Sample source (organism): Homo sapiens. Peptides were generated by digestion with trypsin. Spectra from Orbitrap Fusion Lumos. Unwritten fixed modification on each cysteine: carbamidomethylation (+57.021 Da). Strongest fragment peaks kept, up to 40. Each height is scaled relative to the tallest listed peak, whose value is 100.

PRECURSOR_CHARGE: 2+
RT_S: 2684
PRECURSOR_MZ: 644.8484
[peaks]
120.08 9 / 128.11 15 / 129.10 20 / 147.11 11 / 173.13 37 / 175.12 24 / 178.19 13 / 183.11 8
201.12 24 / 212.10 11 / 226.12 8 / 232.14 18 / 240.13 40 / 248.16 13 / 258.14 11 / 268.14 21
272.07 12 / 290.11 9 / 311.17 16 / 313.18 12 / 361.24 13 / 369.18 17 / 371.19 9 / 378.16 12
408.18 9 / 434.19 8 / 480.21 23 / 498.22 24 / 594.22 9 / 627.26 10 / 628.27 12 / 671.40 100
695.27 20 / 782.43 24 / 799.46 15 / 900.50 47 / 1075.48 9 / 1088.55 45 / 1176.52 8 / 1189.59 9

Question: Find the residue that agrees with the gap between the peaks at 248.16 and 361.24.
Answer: Delta = 113.08; match: leucine or isoleucine (L/I) (residue mass 113.08).

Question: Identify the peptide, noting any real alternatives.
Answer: VTGMTQPNVLTK (99%)

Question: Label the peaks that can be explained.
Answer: 129.10 -> y1-H2O, 147.11 -> y1, 173.13 -> a2, 183.11 -> b2-H2O, 201.12 -> b2, 212.10 -> internal PN, 226.12 -> internal QP, 240.13 -> b3-H2O, 248.16 -> y2, 258.14 -> b3, 290.11 -> internal TGM, 311.17 -> internal PNV, 361.24 -> y3, 671.40 -> y6, 782.43 -> y7-NH3, 799.46 -> y7, 900.50 -> y8